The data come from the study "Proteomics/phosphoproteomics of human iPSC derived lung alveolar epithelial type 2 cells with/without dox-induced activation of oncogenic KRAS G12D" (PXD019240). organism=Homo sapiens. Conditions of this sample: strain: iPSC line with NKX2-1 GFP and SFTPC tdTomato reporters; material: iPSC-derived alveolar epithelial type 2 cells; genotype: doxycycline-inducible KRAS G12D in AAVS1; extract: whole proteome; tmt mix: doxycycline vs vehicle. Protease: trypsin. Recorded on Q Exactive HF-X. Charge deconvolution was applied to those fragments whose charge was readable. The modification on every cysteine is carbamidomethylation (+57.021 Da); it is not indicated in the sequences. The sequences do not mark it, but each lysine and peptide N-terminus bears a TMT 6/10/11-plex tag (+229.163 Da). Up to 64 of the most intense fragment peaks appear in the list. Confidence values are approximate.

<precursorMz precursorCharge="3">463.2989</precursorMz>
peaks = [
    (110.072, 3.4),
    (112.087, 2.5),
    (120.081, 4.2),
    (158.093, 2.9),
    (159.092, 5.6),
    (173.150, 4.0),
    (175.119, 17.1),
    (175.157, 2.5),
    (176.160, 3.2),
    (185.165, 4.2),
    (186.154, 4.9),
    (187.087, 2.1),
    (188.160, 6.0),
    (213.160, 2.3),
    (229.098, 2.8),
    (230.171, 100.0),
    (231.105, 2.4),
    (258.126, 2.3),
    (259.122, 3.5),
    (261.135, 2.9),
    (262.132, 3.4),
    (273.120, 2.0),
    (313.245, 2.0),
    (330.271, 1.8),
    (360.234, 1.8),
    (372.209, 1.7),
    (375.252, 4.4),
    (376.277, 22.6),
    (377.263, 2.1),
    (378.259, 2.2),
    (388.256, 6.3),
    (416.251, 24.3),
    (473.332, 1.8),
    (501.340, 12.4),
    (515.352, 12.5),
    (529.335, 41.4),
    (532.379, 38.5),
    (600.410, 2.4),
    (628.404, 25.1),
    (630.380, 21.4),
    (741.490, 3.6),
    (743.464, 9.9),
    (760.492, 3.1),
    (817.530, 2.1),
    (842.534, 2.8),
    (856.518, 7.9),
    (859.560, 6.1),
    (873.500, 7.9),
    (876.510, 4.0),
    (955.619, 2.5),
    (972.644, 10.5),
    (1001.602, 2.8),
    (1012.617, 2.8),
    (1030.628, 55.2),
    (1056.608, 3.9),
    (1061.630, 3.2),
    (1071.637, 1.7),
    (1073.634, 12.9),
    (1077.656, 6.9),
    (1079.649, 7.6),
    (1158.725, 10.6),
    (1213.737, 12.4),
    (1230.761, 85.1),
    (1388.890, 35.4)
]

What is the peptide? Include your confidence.
WLVIDRK (99%)

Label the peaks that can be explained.
112.087 [immonium R-NH3]; 159.092 [immonium W]; 230.171 [intact tag]; 376.277 [y(1)]; 388.256 [a(1)]; 416.251 [b(1)]; 501.340 [a(2)]; 515.352 [y(2)-NH3]; 529.335 [b(2)]; 532.379 [y(2)]; 600.410 [a(3)]; 628.404 [b(3)]; 630.380 [y(3)-NH3]; 741.490 [b(4)]; 743.464 [y(4)-NH3]; 760.492 [y(4)]; 842.534 [y(5)-NH3]; 856.518 [b(5)]; 859.560 [y(5)]; 955.619 [y(6)-NH3]; 972.644 [y(6)]; 1012.617 [b(6)]

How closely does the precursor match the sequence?
Theoretical m/z = 463.2990, thus error = -0.3 ppm.

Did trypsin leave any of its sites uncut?
1 missed, following R6.

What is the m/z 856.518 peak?
m/z 856.518 = b(5); the first 5 residues (WLVID), charge 1+.

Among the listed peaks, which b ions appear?
b1, b2, b3, b4, b5 and b6.